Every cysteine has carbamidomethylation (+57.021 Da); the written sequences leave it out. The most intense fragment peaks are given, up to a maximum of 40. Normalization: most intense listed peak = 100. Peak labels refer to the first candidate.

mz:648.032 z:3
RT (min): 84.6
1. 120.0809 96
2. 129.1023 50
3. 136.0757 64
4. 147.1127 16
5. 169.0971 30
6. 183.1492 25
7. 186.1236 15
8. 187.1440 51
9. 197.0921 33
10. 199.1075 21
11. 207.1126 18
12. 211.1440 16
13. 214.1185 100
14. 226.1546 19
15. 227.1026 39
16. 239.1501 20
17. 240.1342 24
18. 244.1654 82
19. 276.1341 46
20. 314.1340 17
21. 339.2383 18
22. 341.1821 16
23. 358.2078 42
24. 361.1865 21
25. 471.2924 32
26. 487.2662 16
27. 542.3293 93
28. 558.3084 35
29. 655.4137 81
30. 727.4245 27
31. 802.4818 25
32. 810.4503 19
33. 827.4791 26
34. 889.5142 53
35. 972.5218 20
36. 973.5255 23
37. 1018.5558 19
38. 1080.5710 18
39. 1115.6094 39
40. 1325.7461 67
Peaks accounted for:
- y1 +K, 147.1127
- y2 +P, 244.1654
- y3 +N, 358.2078
- y4 +L, 471.2924
- y5 +A, 542.3293
- y6 +L, 655.4137
- y7 +F, 802.4818
- y8 +S, 889.5142
- y9 +E, 1018.5558
- y10 +P, 1115.6094
- y10^2, 558.3084
- y12 +PL, 1325.7461
- y13^2 +K, 727.4245
- b2 +VN, 214.1185
- b3 +F, 361.1865
- b7, 827.4791
- y1-H2O, 129.1023
- y2-H2O, 226.1546
- y3-NH3, 341.1821
- b2-NH3, 197.0921
- b7-NH3, 810.4503
- a2, 186.1236
- internal PL-CO, 183.1492
- internal PE-CO, 199.1075
- internal PL, 211.1440
- internal PE, 227.1026
- internal FQ, 276.1341
- internal PES, 314.1340
- internal KPL, 339.2383
- F immonium, 120.0809
Potential peptides:
1) VNFQKPLPESFLALNPK: 0.99
Elemental formula: C92H144N22O24; Calculated mass: 1941.0724 Da; Bonds covered: 14 of 16; Source protein: Arginase (A0A0F7SQM5); Protein positions: 66-82; Species: Phaffia rhodozyma; Neutral mass: 1941.074 Da

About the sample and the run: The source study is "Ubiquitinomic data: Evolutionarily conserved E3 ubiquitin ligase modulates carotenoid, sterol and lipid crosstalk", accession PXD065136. Sampled organism(s): Phaffia rhodozyma. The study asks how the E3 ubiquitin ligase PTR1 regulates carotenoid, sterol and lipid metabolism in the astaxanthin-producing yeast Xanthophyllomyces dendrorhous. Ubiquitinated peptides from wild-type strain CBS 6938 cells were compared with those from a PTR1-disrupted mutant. Proteins were subjected to digestion with trypsin. MS instrument: Q Exactive HF-X | fragmentation: HCD.